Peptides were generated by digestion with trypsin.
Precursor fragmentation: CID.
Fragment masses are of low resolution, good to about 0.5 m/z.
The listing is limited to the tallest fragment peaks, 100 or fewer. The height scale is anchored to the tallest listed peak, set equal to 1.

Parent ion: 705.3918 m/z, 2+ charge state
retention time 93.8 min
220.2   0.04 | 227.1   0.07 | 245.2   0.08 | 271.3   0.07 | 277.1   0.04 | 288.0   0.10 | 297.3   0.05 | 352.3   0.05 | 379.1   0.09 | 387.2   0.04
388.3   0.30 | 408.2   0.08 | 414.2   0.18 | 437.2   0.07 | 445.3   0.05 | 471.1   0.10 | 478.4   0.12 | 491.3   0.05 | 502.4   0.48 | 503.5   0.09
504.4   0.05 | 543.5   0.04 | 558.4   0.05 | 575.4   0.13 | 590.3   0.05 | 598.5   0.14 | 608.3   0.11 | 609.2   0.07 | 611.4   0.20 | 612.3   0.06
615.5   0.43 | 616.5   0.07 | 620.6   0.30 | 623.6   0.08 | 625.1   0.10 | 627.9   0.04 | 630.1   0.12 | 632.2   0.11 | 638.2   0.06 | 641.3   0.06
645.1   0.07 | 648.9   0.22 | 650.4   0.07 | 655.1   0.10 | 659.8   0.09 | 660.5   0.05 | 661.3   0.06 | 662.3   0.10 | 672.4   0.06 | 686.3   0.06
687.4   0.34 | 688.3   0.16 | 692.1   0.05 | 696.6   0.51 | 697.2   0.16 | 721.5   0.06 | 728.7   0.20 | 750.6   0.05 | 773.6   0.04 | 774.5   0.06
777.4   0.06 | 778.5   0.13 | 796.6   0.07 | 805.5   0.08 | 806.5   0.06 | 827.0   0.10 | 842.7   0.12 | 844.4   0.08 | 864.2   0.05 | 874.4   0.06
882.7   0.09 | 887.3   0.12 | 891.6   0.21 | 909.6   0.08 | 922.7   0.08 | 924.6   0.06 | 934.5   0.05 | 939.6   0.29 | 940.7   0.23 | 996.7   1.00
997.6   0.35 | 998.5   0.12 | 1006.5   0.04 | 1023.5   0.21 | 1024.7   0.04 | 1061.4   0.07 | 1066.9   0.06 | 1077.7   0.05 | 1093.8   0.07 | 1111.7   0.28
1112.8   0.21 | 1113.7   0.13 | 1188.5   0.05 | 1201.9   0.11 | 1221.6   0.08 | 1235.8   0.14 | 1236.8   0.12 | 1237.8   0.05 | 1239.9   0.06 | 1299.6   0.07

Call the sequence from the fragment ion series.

Precursor m/z 705.3918 at 2+ works out to 1408.769 Da neutral mass.

y series from the C-terminal end, starting value H2O + H+ (19.018):
y? 387.2: +368.2 = an open gap
y? 502.4: +115.2 = D
y? 615.5: +113.1 = L/I
y? 728.7: +113.2 = L/I
y? 842.7: +114.0 = N
y? 939.6: +96.9 = P
y? 996.7: +57.1 = G
y? 1111.7: +115.0 = D
y? 1239.9: +128.2 = K/Q
What remains between the final y ion and the whole peptide (MH+)? 169.9 = maybe A + V, or G + L/I; order not shown

b-ion series, N-terminus onward, starting at 1.007 (a proton):
b? 414.2: +413.2 = an open gap
b? 1023.5: +609.3 = an open gap
b? 1235.8: +212.3 = maybe D + P, or L/I + V; order not shown
How far from the last b ion to MH+ minus water? 156.0 = R

The steps fix {169.9}(K/Q)DGPNLLD{212.3}R, where a mass stands for residues that they leave open. Leu and Ile weigh the same, so both are written L.

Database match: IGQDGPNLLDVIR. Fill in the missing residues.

169.9 Da is IG, whose residues add up to 170.106.
212.3 Da is VI, whose residues add up to 212.152.
Its calculated mass is 1408.767 Da, and the precursor gives 1408.769.

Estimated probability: 0.99
Ions assigned:
387.2  y3
414.2  b4
502.4  y4
503.5  y4 isotope
598.5  y5-NH3
615.5  y5
616.5  y5 isotope
620.6  y11 2+
648.9  y12 2+
696.6  p-H2O 2+
728.7  y6
777.4  b8-H2O
778.5  b8-NH3
842.7  y7
891.6  b9-NH3
922.7  y8-NH3
939.6  y8
996.7  y9
997.6  y9 isotope
1006.5  b10-NH3
1023.5  b10
1024.7  b10 isotope
1093.8  y10-H2O
1111.7  y10
1112.8  y10 isotope
1235.8  b12
1236.8  b12 isotope
1239.9  y11